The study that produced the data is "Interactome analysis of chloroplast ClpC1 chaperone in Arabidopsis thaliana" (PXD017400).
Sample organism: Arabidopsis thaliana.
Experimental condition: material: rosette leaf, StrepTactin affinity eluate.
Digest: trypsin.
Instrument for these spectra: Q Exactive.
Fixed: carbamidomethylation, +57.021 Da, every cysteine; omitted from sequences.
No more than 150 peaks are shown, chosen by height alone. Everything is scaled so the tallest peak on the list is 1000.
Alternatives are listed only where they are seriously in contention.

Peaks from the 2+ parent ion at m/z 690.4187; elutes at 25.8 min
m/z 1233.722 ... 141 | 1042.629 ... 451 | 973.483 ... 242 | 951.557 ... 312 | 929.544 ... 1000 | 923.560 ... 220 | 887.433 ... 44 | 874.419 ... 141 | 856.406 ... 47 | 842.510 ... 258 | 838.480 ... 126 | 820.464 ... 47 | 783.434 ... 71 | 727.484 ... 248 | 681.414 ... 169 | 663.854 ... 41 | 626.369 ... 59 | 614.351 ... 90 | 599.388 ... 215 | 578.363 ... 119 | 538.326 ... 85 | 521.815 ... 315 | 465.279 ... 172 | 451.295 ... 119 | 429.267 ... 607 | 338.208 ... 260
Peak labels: 599.388 is y6 | 727.484 is y7 | 842.510 is y8 | 929.544 is y9 | 465.279 is y9^2 | 1042.629 is y10 | 521.815 is y10^2 | 578.363 is y11^2 | 338.208 is b3 | 451.295 is b4 | 538.326 is b5 | 838.480 is b8 | 951.557 is b9 | 1233.722 is b12 | 820.464 is b8-H2O | 923.560 is a9 | 681.414 is precursor-H2O^2
Possible identities: {"(pyro)-QLIISDKGLPGKK": 0.99}
Molecular formula: C63H110N16O18 | Cleavages seen: 9 of 12 | Precursor neutral mass: 1378.823 Da